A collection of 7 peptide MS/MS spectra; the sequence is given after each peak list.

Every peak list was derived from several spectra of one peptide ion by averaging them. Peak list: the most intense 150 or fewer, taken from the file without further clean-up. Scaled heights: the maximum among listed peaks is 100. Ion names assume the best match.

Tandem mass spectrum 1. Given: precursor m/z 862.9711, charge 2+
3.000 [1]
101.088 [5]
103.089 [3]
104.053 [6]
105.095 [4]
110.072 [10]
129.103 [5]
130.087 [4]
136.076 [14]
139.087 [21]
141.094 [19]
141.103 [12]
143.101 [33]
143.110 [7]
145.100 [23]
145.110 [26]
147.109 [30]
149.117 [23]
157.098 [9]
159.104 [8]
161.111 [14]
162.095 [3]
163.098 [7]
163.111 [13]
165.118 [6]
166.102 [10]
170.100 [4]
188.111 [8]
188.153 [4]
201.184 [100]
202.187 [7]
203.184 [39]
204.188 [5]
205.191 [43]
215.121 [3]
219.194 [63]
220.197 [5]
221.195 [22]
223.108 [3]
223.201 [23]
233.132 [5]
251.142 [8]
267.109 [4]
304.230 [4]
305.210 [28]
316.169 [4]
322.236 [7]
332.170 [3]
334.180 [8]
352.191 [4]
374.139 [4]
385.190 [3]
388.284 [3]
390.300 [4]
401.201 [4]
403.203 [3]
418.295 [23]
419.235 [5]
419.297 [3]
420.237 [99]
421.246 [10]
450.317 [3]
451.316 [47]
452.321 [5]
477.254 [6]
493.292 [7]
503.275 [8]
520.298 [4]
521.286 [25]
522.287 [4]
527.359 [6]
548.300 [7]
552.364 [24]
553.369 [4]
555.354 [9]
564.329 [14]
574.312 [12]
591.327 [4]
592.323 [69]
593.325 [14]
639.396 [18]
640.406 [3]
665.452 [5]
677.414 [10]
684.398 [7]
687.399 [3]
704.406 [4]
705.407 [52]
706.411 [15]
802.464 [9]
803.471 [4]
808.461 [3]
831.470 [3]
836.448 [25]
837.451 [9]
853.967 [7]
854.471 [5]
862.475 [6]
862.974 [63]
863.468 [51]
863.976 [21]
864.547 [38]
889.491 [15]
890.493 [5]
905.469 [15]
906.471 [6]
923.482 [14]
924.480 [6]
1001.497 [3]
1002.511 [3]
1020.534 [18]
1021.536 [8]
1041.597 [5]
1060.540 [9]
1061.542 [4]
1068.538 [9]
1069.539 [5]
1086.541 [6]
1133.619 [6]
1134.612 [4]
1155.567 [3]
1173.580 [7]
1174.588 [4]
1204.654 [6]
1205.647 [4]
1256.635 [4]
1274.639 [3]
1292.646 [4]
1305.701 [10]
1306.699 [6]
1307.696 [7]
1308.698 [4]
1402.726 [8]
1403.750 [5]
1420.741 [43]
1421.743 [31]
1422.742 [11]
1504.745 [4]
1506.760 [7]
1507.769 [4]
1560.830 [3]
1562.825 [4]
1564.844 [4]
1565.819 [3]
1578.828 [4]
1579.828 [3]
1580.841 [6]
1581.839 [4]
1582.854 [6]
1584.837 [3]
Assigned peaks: {"420.24": "b1+", "592.32": "b3+", "862.97": "p++", "705.41": "b4+", "863.47": "p++ M+1", "451.32": "y1+", "305.21": "whole tag", "836.45": "b5+", "521.29": "b2+", "552.36": "y2+", "863.98": "p++ M+2", "1020.53": "y6+", "639.40": "y3+", "889.49": "y5+", "706.41": "b4+ M+1", "905.47": "b6-H2O+", "593.33": "b3+ M+1", "564.33": "a3+", "136.08": "immonium Y", "923.48": "b6+", "574.31": "b3-H2O+", "677.41": "a4+", "421.25": "b1+ M+1", "1305.70": "y9+", "802.46": "y4+", "1068.54": "b7-H2O+", "837.45": "b5+ M+1", "503.28": "b2-H2O+", "1021.54": "y6+ M+1", "493.29": "a2+", "1173.58": "b8+", "853.97": "p-H2O++", "1307.70": "y9+ M+2", "1133.62": "y7+", "1204.65": "y8+", "104.05": "immonium M", "1306.70": "y9+ M+1", "906.47": "b6-H2O+ M+1", "924.48": "b6+ M+1", "1086.54": "b7+", "854.47": "p-H2O++ M+1", "452.32": "y1+ M+1", "890.49": "y5+ M+1", "1069.54": "b7-H2O+ M+1", "1174.59": "b8+ M+1", "1134.61": "y7+ M+1", "803.47": "y4+ M+1", "1308.70": "y9+ M+3", "316.17": "internal AIM", "522.29": "b2+ M+1", "553.37": "y2+ M+1", "1205.65": "y8+ M+1", "1155.57": "b8-H2O+", "808.46": "a5+", "403.20": "internal AIMS", "640.41": "y3+ M+1", "687.40": "b4-H2O+"}
Best match: [+304.2054]-DTAIMSYSTK[+304.2054] (prob. 0.99)
Intensity explained: 46%
From protein: Delta-aminolevulinic acid dehydratase (hemB, P0ACB2)
Protein positions: 186-195

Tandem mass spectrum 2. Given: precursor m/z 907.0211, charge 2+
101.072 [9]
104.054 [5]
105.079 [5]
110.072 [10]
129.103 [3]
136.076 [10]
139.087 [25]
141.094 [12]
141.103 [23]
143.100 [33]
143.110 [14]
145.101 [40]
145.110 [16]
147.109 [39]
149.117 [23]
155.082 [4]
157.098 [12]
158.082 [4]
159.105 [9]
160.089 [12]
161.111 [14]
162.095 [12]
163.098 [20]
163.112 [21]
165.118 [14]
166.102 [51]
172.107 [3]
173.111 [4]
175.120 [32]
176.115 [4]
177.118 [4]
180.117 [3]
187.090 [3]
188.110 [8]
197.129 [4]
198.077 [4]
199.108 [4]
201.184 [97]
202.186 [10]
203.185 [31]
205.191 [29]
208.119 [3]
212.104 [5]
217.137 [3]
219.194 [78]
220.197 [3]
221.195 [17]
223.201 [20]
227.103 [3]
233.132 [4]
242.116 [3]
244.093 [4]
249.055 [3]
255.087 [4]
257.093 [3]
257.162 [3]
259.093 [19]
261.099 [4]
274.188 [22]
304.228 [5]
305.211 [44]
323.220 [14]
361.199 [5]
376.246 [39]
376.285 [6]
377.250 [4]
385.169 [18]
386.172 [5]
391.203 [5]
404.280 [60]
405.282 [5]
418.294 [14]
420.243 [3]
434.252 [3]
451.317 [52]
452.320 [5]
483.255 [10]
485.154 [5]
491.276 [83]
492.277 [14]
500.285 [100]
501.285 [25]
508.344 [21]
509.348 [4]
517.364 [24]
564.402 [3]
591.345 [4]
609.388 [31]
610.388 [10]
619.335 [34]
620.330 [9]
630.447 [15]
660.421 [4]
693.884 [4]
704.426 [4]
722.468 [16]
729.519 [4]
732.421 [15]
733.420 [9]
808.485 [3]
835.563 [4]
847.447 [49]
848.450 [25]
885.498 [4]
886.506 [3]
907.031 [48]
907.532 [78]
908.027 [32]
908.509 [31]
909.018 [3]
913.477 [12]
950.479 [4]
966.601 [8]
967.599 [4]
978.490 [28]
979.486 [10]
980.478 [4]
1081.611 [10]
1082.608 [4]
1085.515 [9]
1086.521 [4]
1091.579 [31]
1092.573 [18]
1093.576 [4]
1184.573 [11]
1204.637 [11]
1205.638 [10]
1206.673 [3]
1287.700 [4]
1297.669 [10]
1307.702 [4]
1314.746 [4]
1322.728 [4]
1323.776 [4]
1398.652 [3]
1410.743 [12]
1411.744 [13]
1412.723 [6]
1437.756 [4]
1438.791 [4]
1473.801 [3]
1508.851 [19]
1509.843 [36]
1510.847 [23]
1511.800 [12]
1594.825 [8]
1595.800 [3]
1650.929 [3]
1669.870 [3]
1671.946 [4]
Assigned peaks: {"491.28": "b2+", "907.53": "p++ M+1", "451.32": "y1+", "847.45": "b5+", "907.03": "p++", "305.21": "whole tag", "376.25": "b1+", "619.34": "b3+", "908.03": "p++ M+2", "1091.58": "b7+", "609.39": "y3+", "978.49": "b6+", "848.45": "b5+ M+1", "508.34": "y2+", "1092.57": "b7+ M+1", "722.47": "y4+", "732.42": "b4+", "418.29": "y5++", "492.28": "b2+ M+1", "1204.64": "b8+", "979.49": "b6+ M+1", "1205.64": "b8+ M+1", "1081.61": "y7+", "610.39": "y3+ M+1", "101.07": "immonium Q", "620.33": "b3+ M+1", "733.42": "b4+ M+1", "966.60": "y6+", "452.32": "y1+ M+1", "104.05": "immonium M", "1322.73": "y9+", "835.56": "y5+", "1287.70": "b9-H2O+", "591.35": "a3+", "950.48": "a6+", "704.43": "a4+", "377.25": "b1+ M+1", "1437.76": "y10+", "967.60": "y6+ M+1", "980.48": "b6+ M+2", "1093.58": "b7+ M+2", "1082.61": "y7+ M+1", "509.35": "y2+ M+1"}
Best match: [+304.2054]-ADQIDMLITGK[+304.2054] (prob. 0.99)
Intensity explained: 36%
From protein: HTH-type transcriptional regulator UlaR (ulaR, P0A9W0)
Protein positions: 221-231

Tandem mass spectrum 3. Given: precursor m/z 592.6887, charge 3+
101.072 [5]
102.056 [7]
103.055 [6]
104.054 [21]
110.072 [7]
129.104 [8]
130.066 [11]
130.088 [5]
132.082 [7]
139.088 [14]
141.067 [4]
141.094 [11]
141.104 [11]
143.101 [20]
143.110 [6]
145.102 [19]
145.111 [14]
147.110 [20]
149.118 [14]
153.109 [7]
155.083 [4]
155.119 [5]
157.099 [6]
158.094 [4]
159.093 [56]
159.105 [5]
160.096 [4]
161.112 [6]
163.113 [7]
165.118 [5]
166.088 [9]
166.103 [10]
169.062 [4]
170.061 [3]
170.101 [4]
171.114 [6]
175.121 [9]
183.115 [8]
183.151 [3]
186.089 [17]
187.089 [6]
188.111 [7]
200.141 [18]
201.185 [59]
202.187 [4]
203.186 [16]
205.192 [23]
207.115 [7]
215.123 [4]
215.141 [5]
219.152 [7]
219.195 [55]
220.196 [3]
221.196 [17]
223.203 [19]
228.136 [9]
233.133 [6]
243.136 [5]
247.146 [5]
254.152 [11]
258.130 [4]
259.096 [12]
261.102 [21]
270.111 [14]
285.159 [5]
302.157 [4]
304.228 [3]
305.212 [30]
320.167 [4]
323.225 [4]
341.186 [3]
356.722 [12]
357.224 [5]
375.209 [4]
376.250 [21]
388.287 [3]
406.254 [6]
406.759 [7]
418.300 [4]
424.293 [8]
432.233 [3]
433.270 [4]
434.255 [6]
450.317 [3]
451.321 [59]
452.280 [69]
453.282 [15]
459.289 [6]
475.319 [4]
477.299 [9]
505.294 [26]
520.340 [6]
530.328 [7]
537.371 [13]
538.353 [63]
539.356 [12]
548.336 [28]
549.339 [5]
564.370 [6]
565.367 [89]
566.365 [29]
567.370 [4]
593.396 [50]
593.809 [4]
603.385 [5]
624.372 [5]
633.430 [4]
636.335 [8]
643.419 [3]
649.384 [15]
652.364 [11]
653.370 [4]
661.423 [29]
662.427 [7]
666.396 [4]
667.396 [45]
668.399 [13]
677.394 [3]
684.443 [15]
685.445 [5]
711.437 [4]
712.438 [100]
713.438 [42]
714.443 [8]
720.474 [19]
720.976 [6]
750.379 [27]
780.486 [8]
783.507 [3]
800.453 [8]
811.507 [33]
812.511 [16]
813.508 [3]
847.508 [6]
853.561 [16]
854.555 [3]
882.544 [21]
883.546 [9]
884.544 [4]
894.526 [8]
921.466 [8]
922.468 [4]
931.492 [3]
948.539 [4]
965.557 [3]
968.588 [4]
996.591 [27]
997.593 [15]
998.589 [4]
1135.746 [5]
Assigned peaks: {"712.44": "b3+", "565.37": "b2+", "452.28": "b1+", "538.35": "y2+", "451.32": "y1+", "667.40": "y3+", "713.44": "b3+ M+1", "811.51": "b4+", "305.21": "whole tag", "566.37": "b2+ M+1", "996.59": "b6+", "882.54": "b5+", "812.51": "b4+ M+1", "453.28": "b1+ M+1", "649.38": "y3-H2O+", "997.59": "b6+ M+1", "684.44": "a3+", "668.40": "y3+ M+1", "537.37": "a2+", "539.36": "y2+ M+1", "883.55": "b5+ M+1", "424.29": "a1+", "714.44": "b3+ M+2", "780.49": "y4+", "894.53": "y5+", "102.06": "immonium E", "520.34": "y2-H2O+", "285.16": "internal VAN", "685.45": "a3+ M+1", "998.59": "b6+ M+2", "567.37": "b2+ M+2", "948.54": "y6-NH3+", "884.54": "b5+ M+2", "968.59": "a6+", "783.51": "a4+", "854.56": "a5+", "965.56": "y6+", "813.51": "b4+ M+2", "432.23": "internal FVAN"}
Best match: [+304.2054]-FIFVANIESK[+304.2054] (prob. 0.99)
Intensity explained: 42%
From protein: Glycine--tRNA ligase beta subunit (glyS, P00961)
Protein positions: 301-310

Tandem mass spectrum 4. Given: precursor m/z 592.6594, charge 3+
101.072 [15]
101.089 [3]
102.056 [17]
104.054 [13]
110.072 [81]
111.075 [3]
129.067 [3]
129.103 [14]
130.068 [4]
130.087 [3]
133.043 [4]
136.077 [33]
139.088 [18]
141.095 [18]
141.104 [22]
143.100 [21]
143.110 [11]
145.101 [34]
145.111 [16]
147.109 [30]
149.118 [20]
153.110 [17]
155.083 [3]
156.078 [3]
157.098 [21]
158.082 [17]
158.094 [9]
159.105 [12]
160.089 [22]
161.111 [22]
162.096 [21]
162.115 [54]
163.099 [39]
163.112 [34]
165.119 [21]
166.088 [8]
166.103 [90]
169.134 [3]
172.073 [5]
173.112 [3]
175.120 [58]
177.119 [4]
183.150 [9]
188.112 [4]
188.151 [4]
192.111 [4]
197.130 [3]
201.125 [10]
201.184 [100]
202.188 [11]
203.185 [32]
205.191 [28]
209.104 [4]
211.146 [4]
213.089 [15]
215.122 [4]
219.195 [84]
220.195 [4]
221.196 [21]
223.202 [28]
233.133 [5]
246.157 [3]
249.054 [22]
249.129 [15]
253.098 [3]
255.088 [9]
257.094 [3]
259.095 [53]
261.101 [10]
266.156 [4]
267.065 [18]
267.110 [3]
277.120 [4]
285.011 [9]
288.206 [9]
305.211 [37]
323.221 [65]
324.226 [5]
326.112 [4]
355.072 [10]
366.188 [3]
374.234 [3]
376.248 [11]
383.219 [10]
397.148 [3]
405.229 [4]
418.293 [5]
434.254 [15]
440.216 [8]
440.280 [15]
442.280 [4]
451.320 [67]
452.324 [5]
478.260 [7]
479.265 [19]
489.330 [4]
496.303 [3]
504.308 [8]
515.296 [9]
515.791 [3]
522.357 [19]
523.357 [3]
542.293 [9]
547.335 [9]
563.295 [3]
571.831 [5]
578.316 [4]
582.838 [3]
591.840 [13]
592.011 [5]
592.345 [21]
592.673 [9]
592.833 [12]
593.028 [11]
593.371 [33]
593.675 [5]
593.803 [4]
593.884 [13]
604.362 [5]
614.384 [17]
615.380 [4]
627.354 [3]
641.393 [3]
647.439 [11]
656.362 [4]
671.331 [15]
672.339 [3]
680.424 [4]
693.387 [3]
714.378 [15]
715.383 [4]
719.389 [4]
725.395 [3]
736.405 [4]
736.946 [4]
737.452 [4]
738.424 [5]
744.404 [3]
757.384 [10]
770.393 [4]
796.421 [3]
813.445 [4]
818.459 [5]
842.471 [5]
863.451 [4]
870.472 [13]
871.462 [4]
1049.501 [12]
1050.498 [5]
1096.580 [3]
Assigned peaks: {"451.32": "y1+", "305.21": "whole tag", "136.08": "immonium Y", "102.06": "immonium E", "614.38": "y2+", "434.25": "b1+", "1049.50": "b8+", "547.34": "b2+", "452.32": "y1+ M+1", "1050.50": "b8+ M+1", "604.36": "b3+", "863.45": "b6+", "719.39": "b4+", "615.38": "y2+ M+1"}
Best match: [+304.2054]-ELGDSGADLYK[+304.2054] (prob. 0.90)
Intensity explained: 11%
From protein: Sulfofructosephosphate aldolase (yihT, P32141)
Protein positions: 183-193

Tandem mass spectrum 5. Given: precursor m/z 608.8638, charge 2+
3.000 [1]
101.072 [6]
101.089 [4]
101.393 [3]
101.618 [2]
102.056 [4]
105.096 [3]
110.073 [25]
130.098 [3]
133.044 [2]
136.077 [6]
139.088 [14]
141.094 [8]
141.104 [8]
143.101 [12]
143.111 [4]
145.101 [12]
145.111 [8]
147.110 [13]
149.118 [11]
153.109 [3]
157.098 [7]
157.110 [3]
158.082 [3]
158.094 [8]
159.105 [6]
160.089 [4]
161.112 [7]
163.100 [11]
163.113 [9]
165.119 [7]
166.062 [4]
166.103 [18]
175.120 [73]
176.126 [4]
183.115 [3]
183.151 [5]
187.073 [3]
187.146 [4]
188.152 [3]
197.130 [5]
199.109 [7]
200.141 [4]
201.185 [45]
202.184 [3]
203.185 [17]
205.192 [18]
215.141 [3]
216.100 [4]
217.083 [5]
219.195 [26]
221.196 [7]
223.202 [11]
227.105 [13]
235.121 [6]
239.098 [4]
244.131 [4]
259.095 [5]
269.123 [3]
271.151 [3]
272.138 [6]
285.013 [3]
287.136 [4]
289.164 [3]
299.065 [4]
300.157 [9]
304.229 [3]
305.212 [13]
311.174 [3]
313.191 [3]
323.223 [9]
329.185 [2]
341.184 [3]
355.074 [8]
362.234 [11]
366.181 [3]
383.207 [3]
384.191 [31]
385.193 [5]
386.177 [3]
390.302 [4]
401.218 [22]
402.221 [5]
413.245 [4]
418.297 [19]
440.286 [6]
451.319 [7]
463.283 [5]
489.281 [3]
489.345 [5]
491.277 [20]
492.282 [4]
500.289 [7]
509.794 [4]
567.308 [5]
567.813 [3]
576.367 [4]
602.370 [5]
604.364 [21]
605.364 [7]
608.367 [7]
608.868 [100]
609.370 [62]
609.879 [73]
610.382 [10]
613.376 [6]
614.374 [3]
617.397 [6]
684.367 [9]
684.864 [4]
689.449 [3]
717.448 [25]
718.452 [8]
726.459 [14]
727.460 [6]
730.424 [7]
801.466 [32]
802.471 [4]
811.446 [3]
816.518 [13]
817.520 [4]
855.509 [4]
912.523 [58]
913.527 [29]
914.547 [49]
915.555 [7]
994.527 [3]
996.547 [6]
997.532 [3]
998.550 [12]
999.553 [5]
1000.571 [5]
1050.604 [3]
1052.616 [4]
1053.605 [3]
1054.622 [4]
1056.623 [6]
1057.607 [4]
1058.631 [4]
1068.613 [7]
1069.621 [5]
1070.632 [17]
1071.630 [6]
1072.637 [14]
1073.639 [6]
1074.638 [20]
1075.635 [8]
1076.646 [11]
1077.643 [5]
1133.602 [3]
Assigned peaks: {"608.87": "p++", "175.12": "y1+", "609.88": "p++ M+2", "609.37": "p++ M+1", "384.19": "y3-NH3+", "717.45": "b4+", "401.22": "y3+", "604.36": "b3+", "491.28": "b2+", "726.46": "y6+", "305.21": "whole tag", "816.52": "b5+", "362.23": "b1+", "610.38": "p++ M+3", "718.45": "b4+ M+1", "158.09": "y1-NH3+", "500.29": "y4+", "605.36": "b3+ M+1", "727.46": "y6+ M+1", "613.38": "y5+", "385.19": "y3-NH3+ M+1", "463.28": "a2+", "402.22": "y3+ M+1", "492.28": "b2+ M+1", "576.37": "a3+", "855.51": "y7+", "817.52": "b5+ M+1", "176.13": "y1+ M+1", "102.06": "immonium E", "287.14": "y2-NH3+", "689.45": "a4+", "614.37": "y5+ M+1", "157.11": "y1-H2O+", "383.21": "y3-H2O+"}
Best match: [+304.2054]-GELLVPER (prob. 0.99)
Intensity explained: 38%
From protein: Type II NADH:quinone oxidoreductase (ndh, P00393)
Protein positions: 104-111

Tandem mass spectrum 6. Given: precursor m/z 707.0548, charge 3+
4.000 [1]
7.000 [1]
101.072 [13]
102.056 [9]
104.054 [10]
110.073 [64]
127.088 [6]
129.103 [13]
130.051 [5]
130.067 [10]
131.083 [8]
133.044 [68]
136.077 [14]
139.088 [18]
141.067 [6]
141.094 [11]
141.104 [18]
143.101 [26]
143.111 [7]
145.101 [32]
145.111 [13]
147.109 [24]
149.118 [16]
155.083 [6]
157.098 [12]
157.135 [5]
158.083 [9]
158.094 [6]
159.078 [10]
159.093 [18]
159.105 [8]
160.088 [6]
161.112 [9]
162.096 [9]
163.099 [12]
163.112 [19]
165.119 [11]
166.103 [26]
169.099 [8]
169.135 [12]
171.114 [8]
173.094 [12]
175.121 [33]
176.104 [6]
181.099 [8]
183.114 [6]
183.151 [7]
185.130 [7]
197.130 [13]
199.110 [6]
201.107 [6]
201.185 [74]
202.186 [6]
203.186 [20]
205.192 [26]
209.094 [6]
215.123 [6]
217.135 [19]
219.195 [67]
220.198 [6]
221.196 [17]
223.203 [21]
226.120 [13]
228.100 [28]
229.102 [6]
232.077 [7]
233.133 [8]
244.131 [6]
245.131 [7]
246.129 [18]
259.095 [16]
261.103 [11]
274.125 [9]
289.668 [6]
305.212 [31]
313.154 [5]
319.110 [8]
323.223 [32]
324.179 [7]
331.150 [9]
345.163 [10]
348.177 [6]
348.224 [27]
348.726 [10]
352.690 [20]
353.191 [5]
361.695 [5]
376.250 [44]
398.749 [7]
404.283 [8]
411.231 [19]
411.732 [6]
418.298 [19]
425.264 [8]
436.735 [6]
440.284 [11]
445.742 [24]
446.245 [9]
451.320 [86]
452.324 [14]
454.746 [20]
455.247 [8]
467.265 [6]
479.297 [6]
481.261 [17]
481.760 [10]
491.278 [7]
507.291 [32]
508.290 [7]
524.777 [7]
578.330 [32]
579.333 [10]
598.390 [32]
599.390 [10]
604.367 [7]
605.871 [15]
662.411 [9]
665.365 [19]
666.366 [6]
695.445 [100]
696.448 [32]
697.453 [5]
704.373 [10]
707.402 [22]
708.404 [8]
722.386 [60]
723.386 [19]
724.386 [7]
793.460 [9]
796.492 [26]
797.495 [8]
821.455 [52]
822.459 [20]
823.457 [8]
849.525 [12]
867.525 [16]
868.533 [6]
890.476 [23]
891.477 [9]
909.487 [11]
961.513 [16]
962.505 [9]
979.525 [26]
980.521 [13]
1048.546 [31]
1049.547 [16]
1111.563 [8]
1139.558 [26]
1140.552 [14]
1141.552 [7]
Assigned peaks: {"695.45": "y3+", "451.32": "y1+", "133.04": "immonium C(cam)", "722.39": "b5+", "821.46": "b6+", "376.25": "b1+", "507.29": "b2+", "578.33": "b3+", "696.45": "y3+ M+1", "598.39": "y2+", "305.21": "whole tag", "348.22": "y3++", "1139.56": "b9+", "979.53": "b8+", "796.49": "y4+", "890.48": "b7-H2O+", "822.46": "b6+ M+1", "665.37": "b4+", "723.39": "b5+ M+1", "961.51": "b8-H2O+", "867.53": "y5+", "1140.55": "b9+ M+1", "452.32": "y1+ M+1", "226.12": "internal SGV-H2O", "980.52": "b8+ M+1", "849.53": "y5-H2O+", "104.05": "immonium M", "345.16": "internal AC[+57.0215]L", "348.73": "y3++ M+1", "599.39": "y2+ M+1", "579.33": "b3+ M+1", "704.37": "b5-H2O+", "962.51": "b8-H2O+ M+1", "793.46": "a6+", "891.48": "b7-H2O+ M+1", "319.11": "internal SAC[+57.0215]", "797.50": "y4+ M+1", "425.26": "y5-H2O++", "1111.56": "a9+", "823.46": "b6+ M+2", "724.39": "b5+ M+2", "1141.55": "b9+ M+2", "398.75": "y4++", "508.29": "b2+ M+1", "479.30": "a2+", "666.37": "b4+ M+1", "868.53": "y5+ M+1", "244.13": "internal SGV", "697.45": "y3+ M+2"}
Best match: [+304.2054]-AMASGVSAC[+57.0215]LATPFK[+304.2054] (prob. 0.99)
Intensity explained: 43%
From protein: 3-oxoacyl-[acyl-carrier-protein] synthase 1 (fabB, P0A953)
Protein positions: 137-151

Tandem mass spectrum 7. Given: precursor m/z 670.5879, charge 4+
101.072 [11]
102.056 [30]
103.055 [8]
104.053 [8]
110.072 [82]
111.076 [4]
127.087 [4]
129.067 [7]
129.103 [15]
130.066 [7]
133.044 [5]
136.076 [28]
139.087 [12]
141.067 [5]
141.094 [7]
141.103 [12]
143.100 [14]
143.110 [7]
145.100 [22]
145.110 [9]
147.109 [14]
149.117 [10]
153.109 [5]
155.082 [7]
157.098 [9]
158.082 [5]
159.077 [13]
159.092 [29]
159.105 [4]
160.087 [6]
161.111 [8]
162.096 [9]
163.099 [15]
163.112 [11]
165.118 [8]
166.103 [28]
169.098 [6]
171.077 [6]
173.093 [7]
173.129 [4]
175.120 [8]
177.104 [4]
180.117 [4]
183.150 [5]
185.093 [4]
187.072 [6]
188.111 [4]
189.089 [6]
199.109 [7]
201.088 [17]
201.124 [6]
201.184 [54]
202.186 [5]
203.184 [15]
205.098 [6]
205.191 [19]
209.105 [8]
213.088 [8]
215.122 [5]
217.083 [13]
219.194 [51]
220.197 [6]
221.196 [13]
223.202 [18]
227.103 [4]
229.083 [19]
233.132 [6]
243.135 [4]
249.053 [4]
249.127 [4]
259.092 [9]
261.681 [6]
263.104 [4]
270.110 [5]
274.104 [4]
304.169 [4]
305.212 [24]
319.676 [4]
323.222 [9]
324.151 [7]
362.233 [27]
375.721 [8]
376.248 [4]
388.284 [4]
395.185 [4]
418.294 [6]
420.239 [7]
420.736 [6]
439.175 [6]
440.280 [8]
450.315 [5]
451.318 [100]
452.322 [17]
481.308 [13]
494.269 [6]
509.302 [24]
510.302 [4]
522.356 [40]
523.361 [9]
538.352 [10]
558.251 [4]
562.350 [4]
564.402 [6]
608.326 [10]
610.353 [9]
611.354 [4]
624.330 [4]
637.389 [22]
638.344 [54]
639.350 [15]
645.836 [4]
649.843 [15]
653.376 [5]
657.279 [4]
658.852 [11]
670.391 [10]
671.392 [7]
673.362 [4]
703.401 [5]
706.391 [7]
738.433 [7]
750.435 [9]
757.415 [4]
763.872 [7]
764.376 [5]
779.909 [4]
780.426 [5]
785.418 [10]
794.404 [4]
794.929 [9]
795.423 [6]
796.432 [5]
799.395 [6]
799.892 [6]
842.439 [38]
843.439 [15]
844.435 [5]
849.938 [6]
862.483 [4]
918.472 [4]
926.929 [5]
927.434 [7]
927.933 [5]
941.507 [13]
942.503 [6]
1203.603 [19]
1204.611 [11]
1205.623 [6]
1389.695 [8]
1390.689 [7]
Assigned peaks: {"451.32": "y1+", "110.07": "immonium H", "638.34": "b3+", "522.36": "y2+", "842.44": "b5+", "102.06": "immonium E", "159.09": "immonium W", "362.23": "b1+", "509.30": "b2+", "305.21": "whole tag", "637.39": "y3+", "1203.60": "b8+", "452.32": "y1+ M+1", "639.35": "b3+ M+1", "843.44": "b5+ M+1", "941.51": "b6+", "481.31": "a2+", "1204.61": "b8+ M+1", "785.42": "b4+", "610.35": "a3+", "523.36": "y2+ M+1", "1389.70": "b9+", "927.43": "b14-NH3++", "738.43": "y4+", "1390.69": "b9+ M+1", "763.87": "b10++", "1205.62": "b8+ M+2", "799.40": "b11++", "261.68": "y2++", "439.18": "internal DWH", "799.89": "b11++ M+1", "942.50": "b6+ M+1", "927.93": "b14-NH3++ M+1", "844.44": "b5+ M+2", "764.38": "b10++ M+1", "926.93": "b14-H2O++", "611.35": "a3+ M+1", "395.19": "internal WHA", "274.10": "internal N[+0.9840]GT", "757.42": "a4+", "510.30": "b2+ M+1", "111.08": "immonium H M+1", "645.84": "y10++", "304.17": "internal FGV"}
Best match: [+304.2054]-GFEFGVFDWHAN[+0.9840]GTATDAK[+304.2054] (prob. 0.99)
Intensity explained: 43%
From protein: Leu/Ile/Val-binding protein (livJ, P0AD96)
Protein positions: 349-367

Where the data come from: The sample comes from Escherichia coli. Fragmentation = HCD.